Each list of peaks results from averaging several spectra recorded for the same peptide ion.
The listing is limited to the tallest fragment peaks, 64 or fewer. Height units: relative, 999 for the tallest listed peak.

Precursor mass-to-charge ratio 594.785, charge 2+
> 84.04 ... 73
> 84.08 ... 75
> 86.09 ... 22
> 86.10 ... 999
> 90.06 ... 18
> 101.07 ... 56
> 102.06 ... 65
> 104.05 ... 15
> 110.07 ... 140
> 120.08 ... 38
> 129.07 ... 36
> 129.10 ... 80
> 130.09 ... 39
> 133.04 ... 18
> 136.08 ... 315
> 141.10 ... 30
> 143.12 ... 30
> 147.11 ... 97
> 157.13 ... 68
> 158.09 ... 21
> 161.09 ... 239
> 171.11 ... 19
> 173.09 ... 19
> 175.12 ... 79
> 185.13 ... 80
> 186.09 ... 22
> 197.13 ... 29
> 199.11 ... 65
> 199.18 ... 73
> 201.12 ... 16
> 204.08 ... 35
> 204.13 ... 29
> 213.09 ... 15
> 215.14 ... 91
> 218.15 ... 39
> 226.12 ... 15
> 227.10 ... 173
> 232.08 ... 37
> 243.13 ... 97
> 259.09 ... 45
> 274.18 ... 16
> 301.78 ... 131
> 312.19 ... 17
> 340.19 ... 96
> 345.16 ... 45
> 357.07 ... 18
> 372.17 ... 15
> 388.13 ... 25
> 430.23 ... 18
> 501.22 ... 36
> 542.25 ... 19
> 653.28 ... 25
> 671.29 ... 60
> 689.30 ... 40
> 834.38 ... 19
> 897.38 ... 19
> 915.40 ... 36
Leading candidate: IEEESTPEIAA
ID confidence: 99%
PTMs: none | Elemental formula: C50H81N11O22 | Calculated monoisotopic mass: 1187.5558 Da | Intensity explained: 58% | Order not shown by the fragments: I1-E2, S5-T6, P7-E8
Marked peaks: 86.10 imm(L/I), 161.09 y2, 227.10 internal PE, 243.13 b2, 340.19 internal PEI, 215.14 a2, 185.13 internal IA, 84.04 imm(E-H2O), 157.13 internal IA-CO, 102.06 imm(E), 199.11 internal TP, 671.29 b6-H2O, 259.09 internal EE, 689.30 b6, 501.22 b4, 915.40 b8, 388.13 internal EEE, 171.11 internal TP-CO, 897.38 b8-H2O, 90.06 y1, 274.18 y3, 372.17 b3

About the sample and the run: Sample origin: Escherichia coli. The data were collected using HCD fragmentation.